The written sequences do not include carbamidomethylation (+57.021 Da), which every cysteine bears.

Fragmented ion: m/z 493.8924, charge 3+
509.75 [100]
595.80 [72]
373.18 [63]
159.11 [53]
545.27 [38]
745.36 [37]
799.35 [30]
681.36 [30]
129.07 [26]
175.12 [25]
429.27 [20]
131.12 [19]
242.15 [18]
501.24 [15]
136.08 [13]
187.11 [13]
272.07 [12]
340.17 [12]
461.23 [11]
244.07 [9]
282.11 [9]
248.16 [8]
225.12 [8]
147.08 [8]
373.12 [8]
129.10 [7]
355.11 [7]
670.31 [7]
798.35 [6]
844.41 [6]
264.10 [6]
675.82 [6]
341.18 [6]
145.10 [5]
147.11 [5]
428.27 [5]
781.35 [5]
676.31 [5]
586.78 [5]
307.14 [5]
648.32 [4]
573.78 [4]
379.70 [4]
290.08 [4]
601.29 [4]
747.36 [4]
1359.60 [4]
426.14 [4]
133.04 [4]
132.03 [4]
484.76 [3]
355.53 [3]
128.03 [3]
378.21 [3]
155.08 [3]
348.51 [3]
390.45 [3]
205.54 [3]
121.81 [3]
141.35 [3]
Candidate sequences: {"ECTAPYTRPNDR": "confident, 99%"}
Modifications: only the fixed ones
Calculated monoisotopic mass: 1478.6572 Da
Precursor error: -1.3 ppm
Species: Caenorhabditis elegans
Stretches of unproven order: T7-R8, P9-D11
Assigned peaks: imm. C(cam) (133.04) | imm. Y (136.08) | y1 (175.12) | b2-H2O (272.07) | b2 (290.08) | b3-H2O (373.12) | y6++ (379.70) | y7++ (461.23) | y4 (501.24) | y8++ (509.75) | y9++ (545.27) | y10++ (595.80) | y11++ (675.82)

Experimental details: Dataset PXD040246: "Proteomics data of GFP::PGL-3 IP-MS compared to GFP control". The sample material stems from Caenorhabditis elegans. Sample details: material: embryos; treatment: heat stress (26 °C); extract: GFP-Trap immunoprecipitation. Digestion was done with trypsin. Fragmentation was carried out by HCD, with Orbitrap Exploris 480 as the instrument.